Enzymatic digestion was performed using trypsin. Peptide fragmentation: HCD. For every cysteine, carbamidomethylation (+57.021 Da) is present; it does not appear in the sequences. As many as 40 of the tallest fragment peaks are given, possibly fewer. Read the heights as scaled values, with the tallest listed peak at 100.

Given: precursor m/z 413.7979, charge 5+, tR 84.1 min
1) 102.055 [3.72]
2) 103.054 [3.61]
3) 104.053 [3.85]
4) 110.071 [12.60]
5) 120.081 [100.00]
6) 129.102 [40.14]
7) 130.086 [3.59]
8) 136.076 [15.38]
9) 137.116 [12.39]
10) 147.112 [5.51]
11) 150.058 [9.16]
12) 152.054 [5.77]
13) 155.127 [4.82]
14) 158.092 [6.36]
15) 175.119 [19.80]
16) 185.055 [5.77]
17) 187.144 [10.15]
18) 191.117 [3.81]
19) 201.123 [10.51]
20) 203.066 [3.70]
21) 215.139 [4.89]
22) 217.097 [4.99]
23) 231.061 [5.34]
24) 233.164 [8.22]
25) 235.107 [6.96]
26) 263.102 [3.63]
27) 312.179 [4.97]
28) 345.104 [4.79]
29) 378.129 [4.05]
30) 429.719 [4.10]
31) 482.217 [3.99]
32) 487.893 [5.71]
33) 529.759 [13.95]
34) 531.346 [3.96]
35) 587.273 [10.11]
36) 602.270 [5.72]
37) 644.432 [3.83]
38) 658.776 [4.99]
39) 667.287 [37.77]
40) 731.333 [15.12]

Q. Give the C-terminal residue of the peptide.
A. The residue is arginine (R).

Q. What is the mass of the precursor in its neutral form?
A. 2063.953 Da [(m/z − 1.00728) × 5].

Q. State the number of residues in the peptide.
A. Length: 16 residues.

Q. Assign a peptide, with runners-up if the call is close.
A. LFDDLKCDAERENFHR [0.99]

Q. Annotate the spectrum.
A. 102.055 [immonium E], 110.071 [immonium H], 120.081 [immonium F], 158.092 [y1-NH3], 175.119 [y1], 203.066 [int. DD-CO], 231.061 [int. DD], 233.164 [a2], 235.107 [int. FD-CO], 263.102 [int. FD], 312.179 [y2], 378.129 [int. FDD], 429.719 [y6²⁺], 487.893 [y11³⁺], 529.759 [y8²⁺], 587.273 [y9²⁺], 602.270 [y14³⁺], 658.776 [y10-NH3²⁺], 667.287 [y10²⁺], 731.333 [y11²⁺]

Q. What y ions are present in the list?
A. y1, y2, y6, y8, y9, y10, y11 and y14.